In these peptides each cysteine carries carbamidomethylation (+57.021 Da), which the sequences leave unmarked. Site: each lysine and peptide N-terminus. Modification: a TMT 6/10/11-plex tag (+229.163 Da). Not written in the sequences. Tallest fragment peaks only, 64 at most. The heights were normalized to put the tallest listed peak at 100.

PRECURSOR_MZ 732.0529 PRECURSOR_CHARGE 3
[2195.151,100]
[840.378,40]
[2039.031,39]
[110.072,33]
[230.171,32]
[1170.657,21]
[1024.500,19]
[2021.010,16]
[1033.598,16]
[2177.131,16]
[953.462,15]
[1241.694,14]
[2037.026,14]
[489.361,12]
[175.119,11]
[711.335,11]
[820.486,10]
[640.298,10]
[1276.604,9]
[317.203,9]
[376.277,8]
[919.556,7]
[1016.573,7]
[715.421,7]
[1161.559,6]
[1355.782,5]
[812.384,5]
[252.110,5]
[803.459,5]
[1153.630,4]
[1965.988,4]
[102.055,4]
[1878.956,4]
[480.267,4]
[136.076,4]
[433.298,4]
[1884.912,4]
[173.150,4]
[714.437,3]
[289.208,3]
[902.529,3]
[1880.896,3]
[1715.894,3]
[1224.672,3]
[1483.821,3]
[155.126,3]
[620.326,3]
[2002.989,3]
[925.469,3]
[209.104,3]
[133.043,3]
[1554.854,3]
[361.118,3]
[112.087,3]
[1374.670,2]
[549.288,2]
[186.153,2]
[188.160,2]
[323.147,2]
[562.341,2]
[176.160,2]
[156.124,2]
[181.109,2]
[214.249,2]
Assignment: SYCAEIAHNVSSKNR [high, 99%]
Mods: only the fixed ones; Formula: C87[13C]8H154N26[15N]2O29S; Calculated mass: 2193.1366 Da; Cleavages seen: 11 of 14; Taxon: Homo sapiens; Neutral mass: 2193.137 Da; Residues the ladder does not order: S11-N14
What each peak is:
[2195.151,100] ?
[840.378,40] b5
[2039.031,39] ?
[110.072,33] Imm-H
[230.171,32] cleaved tag
[1170.657,21] y8
[1024.500,19] b7
[2021.010,16] ?
[1033.598,16] y7
[2177.131,16] ?
[953.462,15] b6
[1241.694,14] y9
[2037.026,14] ?
[489.361,12] ?
[175.119,11] y1
[711.335,11] b4
[820.486,10] y5
[640.298,10] b3
[1276.604,9] ?
[317.203,9] b1
[376.277,8] ?
[919.556,7] y6
[1016.573,7] y7-NH3
[715.421,7] ?
[1161.559,6] b8
[1355.782,5] ?
[812.384,5] a5
[252.110,5] internal-HN
[803.459,5] y5-NH3
[1153.630,4] y8-NH3
[1965.988,4] ?
[102.055,4] Imm-E
[1878.956,4] ?
[480.267,4] b2
[136.076,4] Imm-Y
[433.298,4] ?
[1884.912,4] ?
[173.150,4] ?
[714.437,3] ?
[289.208,3] a1
[902.529,3] y6-NH3
[1880.896,3] ?
[1715.894,3] ?
[1224.672,3] y9-NH3
[1483.821,3] y11
[155.126,3] ?
[620.326,3] ?
[2002.989,3] ?
[925.469,3] a6
[209.104,3] internal-AH
[133.043,3] Imm-C(cam)
[1554.854,3] y12
[361.118,3] internal-CAE
[112.087,3] Imm-R-NH3
[1374.670,2] b10
[549.288,2] ?
[186.153,2] ?
[188.160,2] ?
[323.147,2] internal-AHN
[562.341,2] ?
[176.160,2] ?
[156.124,2] ?
[181.109,2] internal-AH-CO
[214.249,2] ?

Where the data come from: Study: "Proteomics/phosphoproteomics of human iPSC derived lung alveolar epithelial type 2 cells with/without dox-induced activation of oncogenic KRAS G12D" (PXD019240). The sample comes from Homo sapiens. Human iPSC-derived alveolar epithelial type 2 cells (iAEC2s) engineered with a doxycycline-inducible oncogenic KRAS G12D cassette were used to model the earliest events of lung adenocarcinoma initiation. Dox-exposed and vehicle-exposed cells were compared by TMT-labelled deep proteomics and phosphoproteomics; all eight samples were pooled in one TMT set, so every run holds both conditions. Recorded for this sample: strain: iPSC line with NKX2-1 GFP and SFTPC tdTomato reporters; material: iPSC-derived alveolar epithelial type 2 cells; genotype: doxycycline-inducible KRAS G12D in AAVS1; extract: whole proteome; tmt mix: doxycycline vs vehicle. Proteins were subjected to digestion with trypsin. Measurements were performed with Q Exactive HF-X as the instrument. Charge deconvolution was applied to those fragments whose charge was readable.